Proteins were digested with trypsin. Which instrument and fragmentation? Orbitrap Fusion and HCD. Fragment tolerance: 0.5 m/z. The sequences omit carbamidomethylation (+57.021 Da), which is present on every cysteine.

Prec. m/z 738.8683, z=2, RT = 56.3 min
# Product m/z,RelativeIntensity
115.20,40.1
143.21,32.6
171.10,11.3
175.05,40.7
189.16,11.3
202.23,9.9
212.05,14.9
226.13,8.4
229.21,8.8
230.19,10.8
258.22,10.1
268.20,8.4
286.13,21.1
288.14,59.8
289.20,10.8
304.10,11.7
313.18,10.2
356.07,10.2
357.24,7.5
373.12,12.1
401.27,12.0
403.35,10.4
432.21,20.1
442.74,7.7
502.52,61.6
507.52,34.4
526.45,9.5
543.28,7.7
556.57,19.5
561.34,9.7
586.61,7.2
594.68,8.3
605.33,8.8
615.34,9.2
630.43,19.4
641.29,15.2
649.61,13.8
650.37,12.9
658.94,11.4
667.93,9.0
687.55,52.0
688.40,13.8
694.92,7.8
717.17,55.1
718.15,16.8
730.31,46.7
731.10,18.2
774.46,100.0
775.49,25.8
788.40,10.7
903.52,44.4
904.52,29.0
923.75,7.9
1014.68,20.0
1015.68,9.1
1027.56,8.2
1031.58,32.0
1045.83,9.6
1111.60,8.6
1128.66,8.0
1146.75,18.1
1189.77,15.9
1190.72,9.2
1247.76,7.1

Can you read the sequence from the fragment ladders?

The neutral mass is 1475.722 Da for the 2+ precursor at m/z 738.8683.

With water plus a proton (19.018) as the starting point, the y ladder from the C-terminus reads:
y1 175.05: +156.03 = R
y2 288.14: +113.09 = L/I
y3 401.27: +113.13 = L/I
y4 502.52: +101.25 = T
y5 630.43: +127.91 = K/Q
y6 687.55: +57.12 = G
y7 774.46: +86.91 = S
y8 903.52: +129.06 = E
y9 1031.58: +128.06 = K/Q
y10 1146.75: +115.17 = D
y11 1247.76: +101.01 = T
MH+ - last y ion: 228.97 = a gap (could be D + N, or K/Q + T, in either order)

For the b series, read from the N-terminus and start from a proton (1.007):
b? 143.21: +142.20 = possibly A + A
b? 230.19: +86.98 = S

What the steps support is (142.20 Da)STD(K/Q)ESG(K/Q)TLLR; they leave the rest open. L stands for leucine or isoleucine, which have the same mass.

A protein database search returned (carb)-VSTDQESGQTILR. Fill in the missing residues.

- (carb)-V: calculated 142.074, observed 142.20
The whole peptide comes to 1475.722 Da, against 1475.722 measured.

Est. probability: 85%
Peak assignments: [(115.20, "a1"), (143.21, "b1"), (175.05, "y1"), (202.23, "a2"), (212.05, "b2-H2O"), (230.19, "b2"), (288.14, "y2"), (313.18, "b3-H2O"), (401.27, "y3"), (502.52, "y4"), (507.52, "y9-H2O^2+"), (630.43, "y5"), (667.93, "y12^2+"), (687.55, "y6"), (688.40, "y6 isotope"), (730.31, "prec-H2O^2+"), (774.46, "y7"), (775.49, "y7 isotope"), (903.52, "y8"), (904.52, "y8 isotope"), (1031.58, "y9"), (1128.66, "y10-H2O"), (1146.75, "y10"), (1247.76, "y11")]